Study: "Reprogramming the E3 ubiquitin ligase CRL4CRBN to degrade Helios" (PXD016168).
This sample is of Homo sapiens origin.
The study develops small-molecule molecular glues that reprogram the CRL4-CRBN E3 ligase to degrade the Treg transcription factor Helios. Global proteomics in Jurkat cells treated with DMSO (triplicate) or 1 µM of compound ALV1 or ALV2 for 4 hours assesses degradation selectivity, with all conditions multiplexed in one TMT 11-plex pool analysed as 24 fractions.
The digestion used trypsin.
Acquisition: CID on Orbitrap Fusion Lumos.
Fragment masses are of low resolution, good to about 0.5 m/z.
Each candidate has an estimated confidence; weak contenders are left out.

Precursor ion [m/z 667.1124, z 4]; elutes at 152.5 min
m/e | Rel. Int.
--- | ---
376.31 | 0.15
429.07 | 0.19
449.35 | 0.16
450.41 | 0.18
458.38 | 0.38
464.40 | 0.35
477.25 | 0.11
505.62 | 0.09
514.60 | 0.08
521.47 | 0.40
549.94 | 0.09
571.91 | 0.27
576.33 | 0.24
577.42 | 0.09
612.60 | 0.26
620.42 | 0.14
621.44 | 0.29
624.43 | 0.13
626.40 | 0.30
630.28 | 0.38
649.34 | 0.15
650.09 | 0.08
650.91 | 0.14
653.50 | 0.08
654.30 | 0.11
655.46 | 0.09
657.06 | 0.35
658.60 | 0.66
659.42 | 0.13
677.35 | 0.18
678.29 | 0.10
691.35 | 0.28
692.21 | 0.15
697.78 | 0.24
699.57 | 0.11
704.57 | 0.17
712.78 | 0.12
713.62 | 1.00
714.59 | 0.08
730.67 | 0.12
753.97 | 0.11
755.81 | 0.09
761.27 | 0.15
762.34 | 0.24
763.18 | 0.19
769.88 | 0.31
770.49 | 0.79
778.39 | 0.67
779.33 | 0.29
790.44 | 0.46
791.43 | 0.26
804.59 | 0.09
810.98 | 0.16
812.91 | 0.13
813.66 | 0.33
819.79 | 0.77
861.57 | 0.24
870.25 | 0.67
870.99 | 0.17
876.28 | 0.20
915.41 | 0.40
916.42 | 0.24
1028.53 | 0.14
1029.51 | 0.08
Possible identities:
1) [TMT6plex]-EFGNLHNTVALLVLHSDVSSQR [99%]
Theoretical neutral mass: 2664.4187 Da
Precursor error: +0.7 ppm
Share of listed intensity explained: 59%
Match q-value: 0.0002
Taxon: Homo sapiens
Neutral mass: 2664.420 Da
Stretches of unproven order: E1-L5, V9-A10, L12-V13, S19-R22
Fragment annotation:
- 458.38: y_8++
- 464.40: b_6++
- 477.25: y_4
- 521.47: b_7++
- 571.91: b_8++
- 576.33: y_5
- 577.42: y_5 iso1
- 626.40: y_17+++
- 630.28: b_15+++
- 649.34: a_4
- 657.06: b_10++
- 677.35: b_4 or y_12++
- 691.35: y_6
- 692.21: y_6 iso1
- 713.62: b_11++
- 769.88: b_12++ or y_21+++
- 778.39: y_7
- 779.33: y_7 iso1
- 790.44: b_5
- 791.43: b_5 iso1
- 812.91: y_15++
- 819.79: b_13++
- 870.25: y_16++
- 876.28: b_14++
- 915.41: y_8
- 916.42: y_8 iso1
- 1028.53: y_9
- 1029.51: y_9 iso1